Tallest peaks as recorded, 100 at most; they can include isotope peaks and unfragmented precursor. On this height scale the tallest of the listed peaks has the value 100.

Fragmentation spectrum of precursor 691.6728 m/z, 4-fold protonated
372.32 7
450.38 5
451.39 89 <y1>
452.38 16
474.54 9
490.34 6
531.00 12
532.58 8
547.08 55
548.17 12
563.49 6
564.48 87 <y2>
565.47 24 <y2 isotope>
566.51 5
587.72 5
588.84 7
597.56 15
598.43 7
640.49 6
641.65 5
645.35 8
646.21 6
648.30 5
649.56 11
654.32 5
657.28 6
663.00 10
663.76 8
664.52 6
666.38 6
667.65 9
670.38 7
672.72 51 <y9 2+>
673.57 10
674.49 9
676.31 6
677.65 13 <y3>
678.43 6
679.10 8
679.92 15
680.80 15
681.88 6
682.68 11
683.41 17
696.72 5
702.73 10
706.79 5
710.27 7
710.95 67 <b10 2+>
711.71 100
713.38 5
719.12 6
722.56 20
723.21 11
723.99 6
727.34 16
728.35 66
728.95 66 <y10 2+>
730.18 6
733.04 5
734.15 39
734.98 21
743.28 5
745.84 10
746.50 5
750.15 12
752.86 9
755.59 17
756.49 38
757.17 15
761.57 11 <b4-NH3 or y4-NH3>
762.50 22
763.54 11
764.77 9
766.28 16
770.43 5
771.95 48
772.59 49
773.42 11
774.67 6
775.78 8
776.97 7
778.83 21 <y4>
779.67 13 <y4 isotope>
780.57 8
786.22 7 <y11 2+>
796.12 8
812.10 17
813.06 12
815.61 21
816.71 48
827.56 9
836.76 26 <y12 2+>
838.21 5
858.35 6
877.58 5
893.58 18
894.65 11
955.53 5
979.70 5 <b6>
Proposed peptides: {"(+304.21)-FVLNSNITNIPQIQVTLLK(+304.21)": "confident, 99%"}
Elemental formula: C115[13C]14H217N27[15N]4O34
Monoisotopic mass: 2762.6555 Da
Error: +2.4 ppm
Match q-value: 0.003
Residues the ladder does not order: F1-N6, P11-V15

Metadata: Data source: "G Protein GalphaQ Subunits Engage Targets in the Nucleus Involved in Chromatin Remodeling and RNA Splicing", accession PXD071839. The biological source of the sample is Homo sapiens. The sample: strain: HEK293A; material: cells; extract: streptavidin pulldown of biotinylated proteins; multiplexed conditions: Galphaq(Q209L)-TurboID, Galphaq(wild type)-TurboID, TurboID-CaaX control. Proteolysis: trypsin. Fragmentation: CID; instrument: Orbitrap Fusion. MS2 resolution: low (0.5 m/z tolerance).